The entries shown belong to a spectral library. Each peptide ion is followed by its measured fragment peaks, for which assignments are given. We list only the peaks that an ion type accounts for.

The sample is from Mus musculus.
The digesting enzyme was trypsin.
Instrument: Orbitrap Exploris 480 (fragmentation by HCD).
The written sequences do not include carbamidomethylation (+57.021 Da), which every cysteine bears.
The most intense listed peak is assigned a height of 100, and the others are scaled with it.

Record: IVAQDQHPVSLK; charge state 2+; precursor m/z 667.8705
110.071	83	immonium H
129.102	93	y(1)-H2O
130.087	36	y(1)-NH3
147.113	83	y(1)
185.164	100	a(2)
213.160	64	b(2)
347.229	27	y(3)
543.350	59	y(5)
561.798	70	y(10)^2+
611.333	37	y(11)^2+
923.498	48	y(8)
1051.547	28	y(9)
Probability: 90%